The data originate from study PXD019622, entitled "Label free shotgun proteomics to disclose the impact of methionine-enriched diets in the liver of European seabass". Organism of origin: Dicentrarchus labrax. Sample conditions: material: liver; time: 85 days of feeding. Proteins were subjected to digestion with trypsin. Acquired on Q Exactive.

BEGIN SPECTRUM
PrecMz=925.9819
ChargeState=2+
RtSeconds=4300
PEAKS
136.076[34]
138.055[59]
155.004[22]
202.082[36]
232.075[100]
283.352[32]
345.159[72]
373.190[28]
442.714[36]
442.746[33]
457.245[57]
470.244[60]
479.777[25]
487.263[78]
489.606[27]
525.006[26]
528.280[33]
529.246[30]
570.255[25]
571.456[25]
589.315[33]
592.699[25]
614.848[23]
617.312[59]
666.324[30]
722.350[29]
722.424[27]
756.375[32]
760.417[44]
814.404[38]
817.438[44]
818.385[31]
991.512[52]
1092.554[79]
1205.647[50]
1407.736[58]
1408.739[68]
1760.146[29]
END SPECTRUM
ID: AC(+57.02)LVTTITSSGPSQSTIK
Confidence: 90%
Modifications: carbamidomethylation on C2; Monoisotopic mass: 1849.9455 Da; Precursor mass error: +2.0 ppm; Bond coverage: 8 of 17; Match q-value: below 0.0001; Species: Dicentrarchus labrax; Observed mass: 1849.949 Da
What each peak is:
232.08  b2
345.16  b3
373.19  int C(+57.02)LV
760.42  y7
817.44  y8
991.51  y10
1092.55  y11
1205.65  y12
1407.74  y14
1408.74  y14+i